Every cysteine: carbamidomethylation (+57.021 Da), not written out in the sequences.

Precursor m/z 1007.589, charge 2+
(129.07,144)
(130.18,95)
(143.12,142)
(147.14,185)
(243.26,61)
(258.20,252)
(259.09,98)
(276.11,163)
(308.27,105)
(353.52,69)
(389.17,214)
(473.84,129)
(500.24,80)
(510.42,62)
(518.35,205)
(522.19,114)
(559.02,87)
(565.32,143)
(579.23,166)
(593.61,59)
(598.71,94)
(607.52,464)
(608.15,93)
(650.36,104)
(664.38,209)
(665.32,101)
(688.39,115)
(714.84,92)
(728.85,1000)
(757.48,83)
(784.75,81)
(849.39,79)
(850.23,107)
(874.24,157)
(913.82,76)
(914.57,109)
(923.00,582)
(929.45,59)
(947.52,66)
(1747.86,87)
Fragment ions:
m/z 923.00: y17(2+)
m/z 607.52: b12(2+)
m/z 258.20: y2-H2O
m/z 389.17: y3
m/z 664.38: b13(2+)
m/z 518.35: y4
m/z 147.14: y1
m/z 276.11: y2
m/z 874.24: y16(2+)
m/z 129.07: y1-H2O
m/z 565.32: b6
m/z 143.12: a2
m/z 688.39: y6
m/z 914.57: b9-NH3
m/z 650.36: a7
m/z 559.02: b11(2+)
m/z 500.24: y4-H2O
Candidate: GIPPLSLRPANPLGIEIEK [0.99]
Molecular formula: C92H156N24O26
Intensity explained: 53%
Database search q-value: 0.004
Measured neutral mass: 2013.163 Da

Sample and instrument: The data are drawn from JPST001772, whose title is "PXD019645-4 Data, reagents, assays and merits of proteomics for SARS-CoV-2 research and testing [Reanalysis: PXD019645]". The peptides result from digestion with trypsin. The experiment used Orbitrap Fusion Lumos as its mass spectrometer. Fragment m/z values are accurate only to about 0.5.